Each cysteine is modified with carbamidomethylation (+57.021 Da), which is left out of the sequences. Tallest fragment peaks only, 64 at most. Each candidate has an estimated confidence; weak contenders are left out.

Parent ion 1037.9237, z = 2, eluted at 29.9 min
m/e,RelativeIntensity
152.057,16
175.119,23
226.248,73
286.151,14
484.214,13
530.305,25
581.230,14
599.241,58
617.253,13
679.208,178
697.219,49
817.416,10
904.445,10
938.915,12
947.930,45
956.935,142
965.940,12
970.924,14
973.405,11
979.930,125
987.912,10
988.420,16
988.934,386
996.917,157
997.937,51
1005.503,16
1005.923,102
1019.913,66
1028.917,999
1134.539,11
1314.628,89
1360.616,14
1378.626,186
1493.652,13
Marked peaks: y1 at 175.119, y6 at 530.305, y9 at 817.416, y10 at 904.445, y11 at 1005.503, y12 at 1134.539, y14 at 1378.626, y15 at 1493.652, y18^2 at 973.405, b2 at 286.151, b5 at 697.219, y14-CH4SO at 1314.628, y14-H2O at 1360.616, b4-H3PO4 at 484.214, b5-H3PO4 at 599.241, b5-H2O at 679.208, precursor-H3PO4^2 at 988.934, precursor-CH4SO^2 at 1005.923, precursor-H2O^2 at 1028.917
Peptide call: ERS(ph)EDPM(ox)ETSSAEAGGGIR
ID confidence: almost certain
Alternative assignments: -
Elemental formula: C77H128N25O38PS | Monoisotopic mass: 2073.8310 Da | Matched intensity: 74% | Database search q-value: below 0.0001 | Measured neutral mass: 2073.833 Da

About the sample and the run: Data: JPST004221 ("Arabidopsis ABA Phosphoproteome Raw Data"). organism=Arabidopsis thaliana. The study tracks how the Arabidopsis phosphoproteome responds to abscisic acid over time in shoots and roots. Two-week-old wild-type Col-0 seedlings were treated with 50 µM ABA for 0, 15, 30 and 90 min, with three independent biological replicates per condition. Phosphopeptides enriched by HAMMOC (hydroxy acid-modified metal oxide chromatography); label-free quantification by data-dependent acquisition on a Q Exactive. Sample conditions: strain: Col-0; genotype: wild type; material: shoot; treatment: abscisic acid (ABA); dose: 50 µM; time: 90 min; extract: phosphopeptide enrichment (HAMMOC). Protein cleavage by trypsin. Mass spectrometer: Q Exactive. Fragmentation method: HCD.